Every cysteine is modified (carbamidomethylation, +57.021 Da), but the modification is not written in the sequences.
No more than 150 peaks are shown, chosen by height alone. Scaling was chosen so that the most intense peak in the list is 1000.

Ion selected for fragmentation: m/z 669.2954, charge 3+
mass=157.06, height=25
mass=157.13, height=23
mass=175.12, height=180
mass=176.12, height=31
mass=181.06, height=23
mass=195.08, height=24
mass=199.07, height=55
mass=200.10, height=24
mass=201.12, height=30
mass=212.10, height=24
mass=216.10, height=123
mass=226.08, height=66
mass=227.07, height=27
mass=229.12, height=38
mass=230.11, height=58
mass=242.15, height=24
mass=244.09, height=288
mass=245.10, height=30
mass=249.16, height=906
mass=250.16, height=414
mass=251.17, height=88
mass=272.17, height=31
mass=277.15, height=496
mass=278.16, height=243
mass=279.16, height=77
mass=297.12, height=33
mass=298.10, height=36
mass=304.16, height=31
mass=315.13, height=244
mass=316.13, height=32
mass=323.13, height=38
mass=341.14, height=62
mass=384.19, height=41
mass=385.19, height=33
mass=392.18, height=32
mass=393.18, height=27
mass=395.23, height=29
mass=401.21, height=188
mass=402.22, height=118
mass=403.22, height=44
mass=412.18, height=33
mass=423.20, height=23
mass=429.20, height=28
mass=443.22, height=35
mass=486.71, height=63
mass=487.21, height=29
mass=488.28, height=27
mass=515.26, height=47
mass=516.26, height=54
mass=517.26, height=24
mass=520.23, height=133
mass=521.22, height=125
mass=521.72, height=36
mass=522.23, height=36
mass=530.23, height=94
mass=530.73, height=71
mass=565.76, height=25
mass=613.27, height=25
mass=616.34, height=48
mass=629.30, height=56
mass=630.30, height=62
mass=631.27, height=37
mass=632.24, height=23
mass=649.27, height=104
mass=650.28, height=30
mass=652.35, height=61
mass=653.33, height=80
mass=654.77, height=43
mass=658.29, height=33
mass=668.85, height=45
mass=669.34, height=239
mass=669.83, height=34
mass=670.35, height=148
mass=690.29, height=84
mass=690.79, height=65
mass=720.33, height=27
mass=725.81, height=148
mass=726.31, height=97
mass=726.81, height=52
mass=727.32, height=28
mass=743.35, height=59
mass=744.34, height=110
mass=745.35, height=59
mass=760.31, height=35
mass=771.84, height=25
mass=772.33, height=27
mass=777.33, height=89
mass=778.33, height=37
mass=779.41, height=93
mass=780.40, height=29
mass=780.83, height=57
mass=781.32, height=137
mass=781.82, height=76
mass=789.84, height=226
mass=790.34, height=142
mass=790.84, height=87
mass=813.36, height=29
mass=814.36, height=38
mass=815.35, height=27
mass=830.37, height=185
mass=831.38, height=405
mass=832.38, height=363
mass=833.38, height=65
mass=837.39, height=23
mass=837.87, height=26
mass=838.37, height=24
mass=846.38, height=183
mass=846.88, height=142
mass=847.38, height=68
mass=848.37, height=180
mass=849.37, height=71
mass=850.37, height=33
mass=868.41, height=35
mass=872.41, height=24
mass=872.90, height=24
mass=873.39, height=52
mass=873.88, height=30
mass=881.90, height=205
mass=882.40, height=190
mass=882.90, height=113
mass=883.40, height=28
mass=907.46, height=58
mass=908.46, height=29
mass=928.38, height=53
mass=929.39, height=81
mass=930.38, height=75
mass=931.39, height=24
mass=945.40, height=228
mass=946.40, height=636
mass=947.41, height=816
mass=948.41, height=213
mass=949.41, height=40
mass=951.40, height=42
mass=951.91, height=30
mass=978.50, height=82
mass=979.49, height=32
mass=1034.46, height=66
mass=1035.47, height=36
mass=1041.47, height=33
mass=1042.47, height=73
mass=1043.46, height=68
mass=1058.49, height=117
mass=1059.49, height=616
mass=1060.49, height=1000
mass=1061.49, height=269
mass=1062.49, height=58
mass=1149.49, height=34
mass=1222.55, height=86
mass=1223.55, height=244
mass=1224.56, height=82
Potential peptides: no confident match
Measured neutral mass: 2004.864 Da

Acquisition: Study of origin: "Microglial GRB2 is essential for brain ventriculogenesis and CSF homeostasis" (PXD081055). The specimen is from Mus musculus. Sample conditions: material: whole brain; genotype: wild type (Grb2 fl/fl control). Digest: trypsin. Measured on Q Exactive Plus (HCD).